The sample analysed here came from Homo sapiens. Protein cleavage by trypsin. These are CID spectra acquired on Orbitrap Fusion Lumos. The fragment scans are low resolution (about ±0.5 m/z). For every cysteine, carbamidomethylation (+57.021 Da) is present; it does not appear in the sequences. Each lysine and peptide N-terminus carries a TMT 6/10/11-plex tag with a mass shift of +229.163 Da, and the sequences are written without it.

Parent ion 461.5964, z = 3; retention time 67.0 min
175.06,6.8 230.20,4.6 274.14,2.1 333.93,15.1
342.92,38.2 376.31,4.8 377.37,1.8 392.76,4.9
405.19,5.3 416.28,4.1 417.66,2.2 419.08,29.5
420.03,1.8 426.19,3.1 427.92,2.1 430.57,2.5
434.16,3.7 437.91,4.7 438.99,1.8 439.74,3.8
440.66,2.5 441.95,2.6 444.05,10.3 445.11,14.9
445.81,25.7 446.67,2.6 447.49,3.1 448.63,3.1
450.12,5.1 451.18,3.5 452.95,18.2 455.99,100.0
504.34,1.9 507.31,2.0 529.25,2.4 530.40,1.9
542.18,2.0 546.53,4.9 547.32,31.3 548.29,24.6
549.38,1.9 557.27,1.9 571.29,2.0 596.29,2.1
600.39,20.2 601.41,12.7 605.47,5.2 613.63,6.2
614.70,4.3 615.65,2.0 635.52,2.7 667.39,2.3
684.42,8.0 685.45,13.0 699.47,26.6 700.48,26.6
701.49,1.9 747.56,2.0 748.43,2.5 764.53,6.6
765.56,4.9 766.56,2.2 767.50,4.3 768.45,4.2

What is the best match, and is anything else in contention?
ELGAVHSWVR - secure, 99%

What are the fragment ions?
175.06 → y(1)
547.32 → y(4)
684.42 → y(5)
342.92 → y(5)++
427.92 → y(7)++
600.39 → b(4)
699.47 → b(5)
333.93 → y(5)-H2O++
419.08 → b(6)++ or y(7)-H2O++

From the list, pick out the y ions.
y1, y4, y5 and y7.

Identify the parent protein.
Period circadian protein homolog 1 (PER1, O15534), residues 1180 to 1189.

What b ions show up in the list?
b4 and b5.

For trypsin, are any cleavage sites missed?
No site was missed.